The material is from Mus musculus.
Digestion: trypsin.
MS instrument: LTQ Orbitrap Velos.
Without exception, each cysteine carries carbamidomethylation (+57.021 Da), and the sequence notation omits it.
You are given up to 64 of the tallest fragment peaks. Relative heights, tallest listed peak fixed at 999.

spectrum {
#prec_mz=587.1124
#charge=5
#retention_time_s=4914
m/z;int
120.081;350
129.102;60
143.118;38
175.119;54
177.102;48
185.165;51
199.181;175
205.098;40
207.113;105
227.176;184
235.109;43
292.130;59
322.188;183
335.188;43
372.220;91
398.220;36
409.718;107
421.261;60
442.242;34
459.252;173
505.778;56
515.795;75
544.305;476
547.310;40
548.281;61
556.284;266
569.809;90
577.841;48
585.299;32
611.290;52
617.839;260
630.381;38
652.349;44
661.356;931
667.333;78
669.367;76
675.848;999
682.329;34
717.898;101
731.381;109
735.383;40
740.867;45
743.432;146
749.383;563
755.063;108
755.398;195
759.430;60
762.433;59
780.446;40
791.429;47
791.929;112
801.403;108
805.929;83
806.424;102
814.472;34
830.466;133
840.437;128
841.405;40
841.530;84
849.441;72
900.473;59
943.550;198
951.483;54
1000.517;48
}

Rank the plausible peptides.
RSPTNLANRQPDFISFGLVGGRPEFR [0.99]

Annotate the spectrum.
175.119 y1, 322.188 y2, 548.281 y4, 409.718 y7^2, 459.252 y8^2, 515.795 y9^2, 544.305 y10^2, 617.839 y11^2, 661.356 y12^2, 717.898 y13^2, 791.429 y14^2, 731.381 y19^3, 755.063 y20^3, 442.242 b4, 556.284 b5, 669.367 b6, 335.188 b6^2, 505.778 b9^2, 569.809 b10^2, 675.848 b12^2, 749.383 b13^2, 805.929 b14^2, 849.441 b15^2, 951.483 b17^2, 801.403 y7-NH3, 900.473 y8-NH3, 667.333 b12-NH3^2, 740.867 b13-NH3^2, 840.437 b15-H2O^2, 177.102 int FG-CO, 205.098 int FG, 207.113 int SF-CO, 235.109 int SF, 292.130 int SFG, 120.081 imm. F, 755.398 y20^3 13C, 806.424 b14^2 13C